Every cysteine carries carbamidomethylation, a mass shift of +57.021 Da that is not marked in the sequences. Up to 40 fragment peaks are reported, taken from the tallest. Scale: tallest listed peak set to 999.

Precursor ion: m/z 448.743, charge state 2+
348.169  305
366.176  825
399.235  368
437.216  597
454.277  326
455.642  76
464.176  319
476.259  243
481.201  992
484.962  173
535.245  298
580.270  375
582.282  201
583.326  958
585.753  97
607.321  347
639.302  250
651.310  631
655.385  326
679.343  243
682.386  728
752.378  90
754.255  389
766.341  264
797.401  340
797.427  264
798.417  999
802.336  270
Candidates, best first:
* VDVEHVAK	99%
Mods: none; Molecular formula: C39H65N11O13; Explained intensity: 50%; Backbone bonds with an ion: 6 of 7; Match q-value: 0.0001; Protein: site-specific DNA-methyltransferase (adenine-specific) (Fjoh_4393, A5FBM8); Position in protein: 447-454; Neutral mass: 895.471 Da; Residues the ladder does not order: A7-K8
Fragment assignments: {"internal-VEH-H2O": 348.169, "internal-VEH": 366.176, "internal-EHVA": 437.216, "y4": 454.277, "internal-DVEH": 481.201, "b5": 580.270, "y5": 583.326, "b6": 679.343, "y6": 682.386, "y7": 797.427}

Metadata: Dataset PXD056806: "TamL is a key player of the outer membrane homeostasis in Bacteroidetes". The sample under study is from Flavobacterium johnsoniae. Sample conditions: medium: CYE medium. Protease used: trypsin. The measurements were made on timsTOF Pro.